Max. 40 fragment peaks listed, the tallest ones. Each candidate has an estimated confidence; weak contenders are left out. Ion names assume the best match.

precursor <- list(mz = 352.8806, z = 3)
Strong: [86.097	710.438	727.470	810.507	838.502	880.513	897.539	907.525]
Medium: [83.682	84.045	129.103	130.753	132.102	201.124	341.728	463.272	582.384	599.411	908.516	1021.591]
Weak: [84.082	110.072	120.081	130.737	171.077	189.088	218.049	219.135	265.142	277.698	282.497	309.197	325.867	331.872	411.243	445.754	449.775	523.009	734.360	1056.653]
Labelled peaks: y1 (132.102), y2 (219.135), b5 (582.384), b6 (710.438), b7 (838.502), b8^2 (463.272), y2-H2O (201.124), b7-NH3^2 (411.243), b8-H2O (907.525), b8-NH3 (908.516), a7 (810.507), immonium Q-NH3 (84.045), immonium L/I (86.097)
First choice: RRLGVQQSL
Probability correct: 98%
PTMs: none | Elemental formula: C44H81N17O13 | Calculated mass: 1055.6200 Da | Precursor mass error: -0.0 ppm | Backbone bonds with an ion: 4 of 8 | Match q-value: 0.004 | Protein match: Cyclin-dependent kinases regulatory subunit 2 (CKS2, P33552) | Residues: 44-52 | Observed mass: 1055.620 Da

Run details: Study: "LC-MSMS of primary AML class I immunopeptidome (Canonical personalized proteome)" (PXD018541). The sample material stems from Homo sapiens. Sample details: material: xenograft tumor from NSG mouse; clinical group: acute myeloid leukemia; extract: MHC class I peptides. Undigested sample; no protease applied. MS used: Q Exactive HF.